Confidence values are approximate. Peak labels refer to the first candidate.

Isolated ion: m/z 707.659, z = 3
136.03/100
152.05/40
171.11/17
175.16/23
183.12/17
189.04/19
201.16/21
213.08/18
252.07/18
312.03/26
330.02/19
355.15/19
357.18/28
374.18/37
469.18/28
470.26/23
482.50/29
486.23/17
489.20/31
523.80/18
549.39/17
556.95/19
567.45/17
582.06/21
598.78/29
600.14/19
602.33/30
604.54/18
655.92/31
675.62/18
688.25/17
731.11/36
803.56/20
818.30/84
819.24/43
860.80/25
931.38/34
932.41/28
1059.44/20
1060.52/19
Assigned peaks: y1 = 175.16, a2 = 189.04, y3 = 374.18, y4 = 489.20, y10++ = 598.78, b6-H3PO4 = 600.14, y5 = 602.33, y11++ = 655.92, y6 = 731.11, y14-H3PO4++ = 803.56, y7 = 818.30, y7 M+1 = 819.24, y8 = 931.38, y9 = 1059.44
Candidate peptides:
#1 ESSNS(+79.97)LLNHQLSEIDQAR (more likely than not)
#2 ESS(+79.97)NSLLNHQLSEIDQAR (less likely)
#3 ES(+79.97)SNSLLNHQLSEIDQAR (less likely)
The peaks do not settle the modification site.
Organism: Mus musculus
Neutral mass: 2119.955 Da

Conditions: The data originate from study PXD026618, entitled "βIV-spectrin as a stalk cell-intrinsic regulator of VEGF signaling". Biological source: Mus musculus. Sample conditions: material: endothelial cells; extract: phosphopeptide enrichment, TiO2. For these measurements the instrument was Orbitrap Fusion Lumos. The fragment scans are low resolution (about ±0.5 m/z).